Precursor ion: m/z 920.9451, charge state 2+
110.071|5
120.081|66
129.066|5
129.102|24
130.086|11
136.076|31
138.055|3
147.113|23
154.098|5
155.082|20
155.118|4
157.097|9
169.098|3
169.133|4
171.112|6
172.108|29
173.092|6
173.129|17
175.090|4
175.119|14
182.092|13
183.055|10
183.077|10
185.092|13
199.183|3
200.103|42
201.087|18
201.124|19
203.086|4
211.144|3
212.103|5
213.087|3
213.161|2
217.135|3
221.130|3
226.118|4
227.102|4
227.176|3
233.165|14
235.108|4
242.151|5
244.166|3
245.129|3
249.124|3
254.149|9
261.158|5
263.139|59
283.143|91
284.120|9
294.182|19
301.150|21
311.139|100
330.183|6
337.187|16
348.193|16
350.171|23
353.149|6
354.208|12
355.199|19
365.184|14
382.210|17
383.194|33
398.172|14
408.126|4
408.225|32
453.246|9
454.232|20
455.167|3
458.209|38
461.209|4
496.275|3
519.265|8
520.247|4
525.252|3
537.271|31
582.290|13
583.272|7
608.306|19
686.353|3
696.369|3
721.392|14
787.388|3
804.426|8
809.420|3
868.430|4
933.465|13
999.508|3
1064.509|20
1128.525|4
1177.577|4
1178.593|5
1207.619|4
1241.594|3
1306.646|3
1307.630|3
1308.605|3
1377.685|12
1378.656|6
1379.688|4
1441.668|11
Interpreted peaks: y1 = 147.11, y2 = 294.18, y3 = 408.23, y4 = 537.27, y5 = 608.31, y6 = 721.39, y7 = 868.43, y9 = 1128.53, y10 = 1241.59, y12 = 1441.67, b2 = 200.10, b3 = 301.15, y1-H2O = 129.10, y1-NH3 = 130.09, y4-H2O = 519.27, y4-NH3 = 520.25, y7-CH4SO = 804.43, y8-CH4SO = 933.47, y9-CH4SO = 1064.51, y11-CH4SO = 1306.65, y12-CH4SO = 1377.69, b2-H2O = 182.09, b2-NH3 = 183.08, b3-H2O = 283.14, b3-NH3 = 284.12, b4-H2O = 382.21, b4-NH3 = 383.19, b5-H2O = 453.25, b5-NH3 = 454.23, b6-H2O = 582.29, b6-NH3 = 583.27, b7-NH3 = 696.37, a2 = 172.11, internal-AT-H2O = 155.08, internal-VA = 171.11, internal-AT = 173.09, internal-TV-CO = 173.13, internal-AE = 201.09, internal-TV = 201.12, internal-MEM(+15.99) = 408.13, internal-EM(+15.99)LA = 461.21, F immonium = 120.08
Best candidate: QATVAELMEM(+15.99)LAENFK
ID confidence: low, 60%
Competing matches: QATVAELM(+15.99)EMLAENFK (very low, 35%)
Protein: Ubiquitin carboxyl-terminal hydrolase 7 (LOC126912510, A0A9R0F3U9) | Neutral mass: 1839.876 Da

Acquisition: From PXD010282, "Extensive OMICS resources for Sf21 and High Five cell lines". Species listed for the study: Spodoptera frugiperda and Trichoplusia ni. Sample details: strain: Sf21; material: cells; extract: tryptic peptides, high pH reversed-phase prefractionated; method: MaxQuant Andromeda peak list, HCD FTMS. Digest: trypsin. Peaks come from MaxQuant's processed lists, in which most multiply charged fragments are given as 1+.